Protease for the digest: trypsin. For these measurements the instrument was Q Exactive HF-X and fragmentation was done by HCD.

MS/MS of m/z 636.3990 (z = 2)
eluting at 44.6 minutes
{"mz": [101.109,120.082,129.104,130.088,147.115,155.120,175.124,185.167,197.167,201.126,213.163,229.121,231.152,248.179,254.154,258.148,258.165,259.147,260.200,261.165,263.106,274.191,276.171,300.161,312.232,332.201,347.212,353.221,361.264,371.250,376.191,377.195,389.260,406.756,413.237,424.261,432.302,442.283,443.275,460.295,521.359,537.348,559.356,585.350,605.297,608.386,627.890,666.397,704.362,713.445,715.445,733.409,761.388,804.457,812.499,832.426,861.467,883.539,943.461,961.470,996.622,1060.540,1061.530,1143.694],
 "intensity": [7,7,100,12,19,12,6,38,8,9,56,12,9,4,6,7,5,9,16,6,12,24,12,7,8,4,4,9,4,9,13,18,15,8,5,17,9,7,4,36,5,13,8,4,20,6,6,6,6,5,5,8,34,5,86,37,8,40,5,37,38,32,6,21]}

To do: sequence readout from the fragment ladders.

The 2+ precursor ion, m/z 636.3990, has neutral mass 1270.783 Da.

y series read C-terminus first; origin at water plus a proton (19.018):
y1 147.115: +128.097 = K
y(n) 559.356: +412.241 = residues left unassigned
y(n) 715.445: +156.089 = tentatively R, or G + V, order unknown
y(n) 1143.694: +428.249 = residues left unassigned
Delta mass, final y ion to intact peptide (MH+): 128.10 = K

b ions, from the N-terminus, starting at a proton (1.007):
b2 276.171: +275.164 = tentatively F + K, order unknown
b3 389.260: +113.089 = L/I
b4 460.295: +71.035 = A
b(n) 713.445: +253.150 = tentatively P + R, order unknown
b(n) 812.499: +99.054 = V
b(n) 883.539: +71.040 = A
b(n) 996.622: +113.083 = L/I
Taking water and the last b ion from MH+ leaves 257.16 = tentatively R + T, order unknown

The complement of y 1143.694 lies 147.07 from b 276.171: F
The complement of y 715.445 lies 97.06 from b 460.295: P
The complement of y 147.115 lies 129.06 from b 996.622: E

Sequence with mass gaps: KFLAP[156.089 Da]VALEK. Read L as L or I.

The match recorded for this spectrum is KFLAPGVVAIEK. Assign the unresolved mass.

GV weighs 156.090, for the gap of 156.089.
Whole peptide: calculated 1270.765 Da, measured 1270.783.

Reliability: 99%
Annotated peaks:
101.11: a_1
120.08: Imm-F
129.10: y_1-H2O
130.09: y_1-NH3
147.12: y_1
248.18: a_2
254.15: PGV internal
258.15: y_2-H2O
258.17: b_2-H2O
259.15: b_2-NH3
276.17: b_2
332.20: FLA internal
353.22: PGVV internal
361.26: a_3
371.25: b_3-H2O
389.26: b_3
406.76: b_8(2+)
424.26: PGVVA internal
432.30: a_4
442.28: b_4-H2O
443.28: b_4-NH3
460.30: b_4
537.35: PGVVAI internal
559.36: y_5
627.89: parent-NH3(2+)
713.45: b_7
715.45: y_7
812.50: b_8
883.54: b_9
996.62: b_10
1143.69: y_11
Probably co-isolated: VLVEAGVSEDVR [z=2] - b_2 213.16, y_2 274.19, b_3 312.23, y_5 605.30, y_6 704.36, y_7 761.39, y_8 832.43, y_9 961.47, y_10 1060.54